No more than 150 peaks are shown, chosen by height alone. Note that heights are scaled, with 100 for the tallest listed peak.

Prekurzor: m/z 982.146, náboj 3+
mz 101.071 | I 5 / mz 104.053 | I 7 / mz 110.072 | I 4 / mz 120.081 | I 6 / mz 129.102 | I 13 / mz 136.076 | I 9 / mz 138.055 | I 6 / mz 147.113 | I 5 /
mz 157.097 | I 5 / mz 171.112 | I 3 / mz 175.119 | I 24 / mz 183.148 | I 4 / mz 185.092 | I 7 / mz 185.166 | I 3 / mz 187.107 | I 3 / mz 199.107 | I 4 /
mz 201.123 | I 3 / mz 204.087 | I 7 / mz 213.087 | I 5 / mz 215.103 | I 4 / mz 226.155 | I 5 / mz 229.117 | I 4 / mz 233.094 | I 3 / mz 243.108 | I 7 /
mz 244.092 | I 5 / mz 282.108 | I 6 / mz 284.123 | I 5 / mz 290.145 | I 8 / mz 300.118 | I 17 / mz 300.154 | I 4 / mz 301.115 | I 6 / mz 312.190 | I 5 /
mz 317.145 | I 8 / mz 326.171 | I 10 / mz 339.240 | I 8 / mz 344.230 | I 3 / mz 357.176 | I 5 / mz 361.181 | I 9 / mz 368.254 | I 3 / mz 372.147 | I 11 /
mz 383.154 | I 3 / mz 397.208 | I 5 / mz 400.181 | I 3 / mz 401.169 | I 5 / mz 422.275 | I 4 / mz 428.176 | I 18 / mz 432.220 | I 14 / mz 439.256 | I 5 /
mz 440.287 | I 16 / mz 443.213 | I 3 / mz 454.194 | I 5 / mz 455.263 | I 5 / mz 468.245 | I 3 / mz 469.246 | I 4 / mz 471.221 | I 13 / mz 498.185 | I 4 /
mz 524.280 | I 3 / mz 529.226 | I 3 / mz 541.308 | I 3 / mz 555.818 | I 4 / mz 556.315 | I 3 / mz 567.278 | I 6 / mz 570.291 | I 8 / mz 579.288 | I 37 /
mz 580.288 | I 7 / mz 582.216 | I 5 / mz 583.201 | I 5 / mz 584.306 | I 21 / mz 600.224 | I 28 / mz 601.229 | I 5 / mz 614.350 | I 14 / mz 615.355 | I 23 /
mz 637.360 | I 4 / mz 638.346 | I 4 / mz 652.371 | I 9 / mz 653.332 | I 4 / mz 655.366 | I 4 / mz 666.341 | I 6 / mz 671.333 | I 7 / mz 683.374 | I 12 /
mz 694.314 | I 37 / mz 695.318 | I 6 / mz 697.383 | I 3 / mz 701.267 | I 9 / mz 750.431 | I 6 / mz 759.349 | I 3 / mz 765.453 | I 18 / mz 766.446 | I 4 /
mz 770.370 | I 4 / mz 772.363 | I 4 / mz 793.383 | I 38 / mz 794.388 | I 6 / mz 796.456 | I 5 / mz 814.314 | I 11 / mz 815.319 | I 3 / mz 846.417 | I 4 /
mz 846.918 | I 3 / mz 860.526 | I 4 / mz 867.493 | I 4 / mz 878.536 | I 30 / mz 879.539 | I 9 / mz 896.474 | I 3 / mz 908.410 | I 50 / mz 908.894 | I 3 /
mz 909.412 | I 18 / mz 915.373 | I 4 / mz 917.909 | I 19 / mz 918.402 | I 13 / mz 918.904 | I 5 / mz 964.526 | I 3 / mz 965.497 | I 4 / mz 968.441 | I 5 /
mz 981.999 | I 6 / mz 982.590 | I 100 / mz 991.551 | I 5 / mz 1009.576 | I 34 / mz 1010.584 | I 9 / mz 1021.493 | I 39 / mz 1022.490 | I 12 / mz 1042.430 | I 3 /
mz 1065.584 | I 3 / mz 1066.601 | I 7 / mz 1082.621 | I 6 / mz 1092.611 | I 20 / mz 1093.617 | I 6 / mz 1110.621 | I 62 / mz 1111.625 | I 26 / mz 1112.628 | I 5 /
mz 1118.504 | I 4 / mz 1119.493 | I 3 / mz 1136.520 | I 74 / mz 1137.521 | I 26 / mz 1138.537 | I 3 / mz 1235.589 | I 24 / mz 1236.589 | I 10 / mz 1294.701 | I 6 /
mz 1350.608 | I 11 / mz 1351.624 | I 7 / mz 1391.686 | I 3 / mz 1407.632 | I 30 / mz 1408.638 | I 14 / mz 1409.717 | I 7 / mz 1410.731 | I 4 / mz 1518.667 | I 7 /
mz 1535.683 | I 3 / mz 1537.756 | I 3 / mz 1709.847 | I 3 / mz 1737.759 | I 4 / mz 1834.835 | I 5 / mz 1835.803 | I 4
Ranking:
1. KPITPDLLMTPSDQGDVDLDVDFAADR: 99%
Chemical formula: C127H202N32O46S
Bonds covered: 24 of 26
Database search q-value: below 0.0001
Protein match: Sodium-dependent proline transporter (Slc6a7, Q6PGE7)
Protein's organism: Mus musculus
Precursor neutral mass: 2943.416 Da
Peak labels:
* 101.071 = immonium Q
* 104.053 = immonium M
* 120.081 = immonium F
* 157.097 = internal PS-CO
* 171.112 = internal TP-CO
* 175.119 = y1
* 185.092 = internal PS
* 187.107 = internal DV-CO
* 199.107 = internal TP
* 201.123 = internal DL-CO
* 213.087 = internal PD
* 215.103 = internal DV
* 226.155 = b2
* 229.117 = internal DL
* 233.094 = internal MT
* 244.092 = internal DQ
* 282.108 = internal PSD-H2O
* 290.145 = y2
* 300.118 = internal PSD
* 301.115 = internal DQG
* 312.190 = internal PIT
* 326.171 = internal PDL
* 339.240 = b3
* 361.181 = y3
* 400.181 = internal QGDV
* 401.169 = internal TPSD
* 422.275 = b4-H2O
* 428.176 = internal PSDQ
* 432.220 = y4
* 439.256 = internal PDLL
* 440.287 = b4
* 443.213 = internal DVDL
* 555.818 = b10²⁺
* 556.315 = b10²⁺ 13C
* 579.288 = y5
* 580.288 = y5 13C
* 600.224 = internal PSDQGD
* 601.229 = internal PSDQGD 13C
* 652.371 = b6
* 694.314 = y6
* 695.318 = y6 13C
* 759.349 = y14-H2O²⁺
* 765.453 = b7
* 793.383 = y7
* 794.388 = y7 13C
* 846.417 = b16-H2O²⁺
* 846.918 = b16-H2O²⁺ 13C
* 860.526 = b8-H2O
* 878.536 = b8
* 879.539 = b8 13C
* 908.410 = y8
* 908.894 = y17-H2O²⁺
* 909.412 = y8 13C
* 917.909 = y17²⁺
* 918.402 = y17²⁺ 13C
* 918.904 = y17²⁺ 13C2
* 968.441 = y18²⁺
* 1009.576 = b9
* 1010.584 = b9 13C
* 1021.493 = y9
* 1022.490 = y9 13C
* 1082.621 = a10
* 1092.611 = b10-H2O
* 1093.617 = b10-H2O 13C
* 1110.621 = b10
* 1111.625 = b10 13C
* 1112.628 = b10 13C2
* 1118.504 = y10-H2O
* 1119.493 = y10-NH3
* 1136.520 = y10
* 1137.521 = y10 13C
* 1235.589 = y11
* 1236.589 = y11 13C
* 1294.701 = b12
* 1350.608 = y12
* 1407.632 = y13
* 1408.638 = y13 13C
* 1409.717 = b13
* 1410.731 = b13 13C
* 1518.667 = y14-NH3
* 1535.683 = y14
* 1709.847 = b16
* 1737.759 = y16

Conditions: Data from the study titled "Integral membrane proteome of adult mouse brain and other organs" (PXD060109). Organism of origin: Mus musculus. Experimental condition: genotype: wild type; material: forebrain; extract: integral membrane fraction (carbonate-extracted); time: adult. Digestion was done with trypsin.